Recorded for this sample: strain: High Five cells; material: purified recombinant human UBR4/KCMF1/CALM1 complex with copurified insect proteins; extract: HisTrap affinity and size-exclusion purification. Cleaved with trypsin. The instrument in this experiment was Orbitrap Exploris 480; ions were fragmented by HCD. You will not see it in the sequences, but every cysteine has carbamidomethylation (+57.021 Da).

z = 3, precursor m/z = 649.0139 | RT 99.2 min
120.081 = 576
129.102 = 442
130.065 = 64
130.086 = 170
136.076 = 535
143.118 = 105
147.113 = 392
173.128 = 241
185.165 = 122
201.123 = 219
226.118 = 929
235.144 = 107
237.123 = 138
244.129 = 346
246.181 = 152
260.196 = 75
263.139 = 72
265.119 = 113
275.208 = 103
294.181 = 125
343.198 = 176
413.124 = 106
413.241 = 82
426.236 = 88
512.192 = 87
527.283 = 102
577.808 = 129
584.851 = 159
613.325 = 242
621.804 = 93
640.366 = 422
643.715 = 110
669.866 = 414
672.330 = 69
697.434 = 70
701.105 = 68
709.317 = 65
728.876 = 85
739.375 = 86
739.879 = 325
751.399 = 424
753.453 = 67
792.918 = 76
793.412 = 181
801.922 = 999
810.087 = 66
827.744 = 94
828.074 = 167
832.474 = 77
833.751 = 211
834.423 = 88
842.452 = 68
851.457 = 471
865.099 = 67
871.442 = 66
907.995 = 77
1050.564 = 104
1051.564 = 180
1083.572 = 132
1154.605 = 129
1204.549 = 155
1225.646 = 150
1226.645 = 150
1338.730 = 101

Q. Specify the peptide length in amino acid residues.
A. Its length is 16 residues.

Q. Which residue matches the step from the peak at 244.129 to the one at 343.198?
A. That is a gap of 99.069, so it matches valine (V) (residue mass 99.068).

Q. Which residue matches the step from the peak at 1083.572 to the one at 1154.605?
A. The gap amounts to 71.033; the matching residue is alanine (A) at residue mass 71.037.

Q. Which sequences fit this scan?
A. [Carbamyl]-SLVTYLAANHREWTLK - strong, 90%

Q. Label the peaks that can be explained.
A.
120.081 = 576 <?>
129.102 = 442 <y1-18>
130.065 = 64 <?>
130.086 = 170 <y1-17>
136.076 = 535 <imm(Y)>
143.118 = 105 <?>
147.113 = 392 <y1>
173.128 = 241 <internal VT-28>
185.165 = 122 <?>
201.123 = 219 <internal VT>
226.118 = 929 <b2-18>
235.144 = 107 <?>
237.123 = 138 <internal TY-28>
244.129 = 346 <b2>
246.181 = 152 <?>
260.196 = 75 <y2>
263.139 = 72 <?>
265.119 = 113 <internal TY>
275.208 = 103 <?>
294.181 = 125 <?>
343.198 = 176 <b3>
413.124 = 106 <?>
413.241 = 82 <?>
426.236 = 88 <b4-18>
512.192 = 87 <?>
527.283 = 102 <?>
577.808 = 129 <y9^2+>
584.851 = 159 <?>
613.325 = 242 <y10^2+>
621.804 = 93 <?>
640.366 = 422 <?>
643.715 = 110 <?>
669.866 = 414 <y11^2+>
672.330 = 69 <?>
697.434 = 70 <?>
701.105 = 68 <?>
709.317 = 65 <?>
728.876 = 85 <?>
739.375 = 86 <?>
739.879 = 325 <?>
751.399 = 424 <y12^2+>
753.453 = 67 <?>
792.918 = 76 <y13-18^2+>
793.412 = 181 <y13-17^2+>
801.922 = 999 <y13^2+>
810.087 = 66 <?>
827.744 = 94 <?>
828.074 = 167 <?>
832.474 = 77 <y6>
833.751 = 211 <?>
834.423 = 88 <b14-18^2+>
842.452 = 68 <y14-18^2+>
851.457 = 471 <y14^2+>
865.099 = 67 <?>
871.442 = 66 <?>
907.995 = 77 <y15^2+>
1050.564 = 104 <?>
1051.564 = 180 <?>
1083.572 = 132 <y8>
1154.605 = 129 <y9>
1204.549 = 155 <?>
1225.646 = 150 <y10>
1226.645 = 150 <y10 isotope>
1338.730 = 101 <y11>

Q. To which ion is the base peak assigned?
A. m/z: 801.922 | Ion: y13^2+ | Description: the last 13 residues (TYLAANHREWTLK), charge 2+

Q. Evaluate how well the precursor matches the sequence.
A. Error in ppm: -1.0 (calculated m/z 649.0145).